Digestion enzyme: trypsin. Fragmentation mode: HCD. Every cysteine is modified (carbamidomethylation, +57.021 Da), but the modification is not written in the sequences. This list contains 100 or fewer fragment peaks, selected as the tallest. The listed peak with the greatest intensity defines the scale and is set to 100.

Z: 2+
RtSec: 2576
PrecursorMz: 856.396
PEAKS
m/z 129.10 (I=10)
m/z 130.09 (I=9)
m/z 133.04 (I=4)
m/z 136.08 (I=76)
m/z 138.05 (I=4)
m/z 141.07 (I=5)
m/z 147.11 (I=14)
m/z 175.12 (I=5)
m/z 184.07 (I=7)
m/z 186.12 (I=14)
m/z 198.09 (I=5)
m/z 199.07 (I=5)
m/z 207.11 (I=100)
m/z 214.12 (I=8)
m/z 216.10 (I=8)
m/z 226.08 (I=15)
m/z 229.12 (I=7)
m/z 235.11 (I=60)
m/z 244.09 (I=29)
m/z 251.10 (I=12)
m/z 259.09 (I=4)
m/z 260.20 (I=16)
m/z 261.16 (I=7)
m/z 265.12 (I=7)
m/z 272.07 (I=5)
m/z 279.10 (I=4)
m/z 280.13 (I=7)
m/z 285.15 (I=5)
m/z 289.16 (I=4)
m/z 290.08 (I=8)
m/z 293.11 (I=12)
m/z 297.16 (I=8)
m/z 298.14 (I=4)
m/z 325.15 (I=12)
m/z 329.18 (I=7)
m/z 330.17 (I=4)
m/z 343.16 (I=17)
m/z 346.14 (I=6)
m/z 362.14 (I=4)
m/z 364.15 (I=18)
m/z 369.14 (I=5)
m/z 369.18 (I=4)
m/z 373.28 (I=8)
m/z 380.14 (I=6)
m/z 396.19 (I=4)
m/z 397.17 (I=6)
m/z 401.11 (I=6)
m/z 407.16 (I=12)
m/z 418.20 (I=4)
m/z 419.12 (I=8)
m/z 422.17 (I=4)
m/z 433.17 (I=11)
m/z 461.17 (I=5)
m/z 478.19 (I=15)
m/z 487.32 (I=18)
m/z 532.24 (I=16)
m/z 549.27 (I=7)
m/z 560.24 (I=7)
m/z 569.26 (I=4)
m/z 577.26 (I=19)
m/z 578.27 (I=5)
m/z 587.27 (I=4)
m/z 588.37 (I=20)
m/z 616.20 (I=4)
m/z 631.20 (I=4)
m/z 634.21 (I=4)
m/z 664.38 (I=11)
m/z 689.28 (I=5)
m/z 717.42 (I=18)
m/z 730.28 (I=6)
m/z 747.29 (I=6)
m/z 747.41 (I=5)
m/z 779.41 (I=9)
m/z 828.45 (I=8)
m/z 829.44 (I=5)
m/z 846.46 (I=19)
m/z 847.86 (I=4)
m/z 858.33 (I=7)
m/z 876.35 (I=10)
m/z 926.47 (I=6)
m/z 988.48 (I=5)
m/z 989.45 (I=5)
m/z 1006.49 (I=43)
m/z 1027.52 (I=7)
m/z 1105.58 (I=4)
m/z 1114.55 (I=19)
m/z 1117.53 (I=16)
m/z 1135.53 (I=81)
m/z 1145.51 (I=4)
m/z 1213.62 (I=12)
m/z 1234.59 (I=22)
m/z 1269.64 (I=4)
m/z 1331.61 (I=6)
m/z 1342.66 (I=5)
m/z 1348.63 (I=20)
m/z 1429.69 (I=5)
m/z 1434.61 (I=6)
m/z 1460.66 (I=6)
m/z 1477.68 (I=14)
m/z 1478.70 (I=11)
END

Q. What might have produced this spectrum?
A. AYENVECEETNLLK, secure, 99%

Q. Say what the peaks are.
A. y1-H2O = 129.10, y1-NH3 = 130.09, immonium C(cam) = 133.04, immonium Y = 136.08, y1 = 147.11, internal NV-CO = 186.12, internal TN-H2O = 198.09, a2 = 207.11, internal NV = 214.12, internal TN = 216.10, internal EN-H2O = 226.08, internal VE = 229.12, b2 = 235.11, internal EN = 244.09, internal EE = 259.09, y2 = 260.20, internal YE-CO = 265.12, internal EC-H2O = 272.07, internal EC = 290.08, internal YE = 293.11, internal ENV-H2O = 325.15, internal TNL = 329.18, internal ENV = 343.16, b3-H2O = 346.14, b3 = 364.15, y3 = 373.28, internal ECE-H2O = 401.11, internal YEN = 407.16, internal ECE = 419.12, b4-NH3 = 461.17, b4 = 478.19, y4 = 487.32, a5 = 549.27, b5-NH3 = 560.24, b5 = 577.26, y5 = 588.37, b6-NH3 = 689.28, y6 = 717.42, y7-H2O = 828.45, y7 = 846.46, y8-H2O = 988.48, y8-NH3 = 989.45, y8 = 1006.49, y9-H2O = 1117.53, y9 = 1135.53, y10 = 1234.59, y11-NH3 = 1331.61, y11 = 1348.63, y12-NH3 = 1460.66, y12 = 1477.68

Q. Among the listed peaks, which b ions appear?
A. b2, b3, b4 and b5.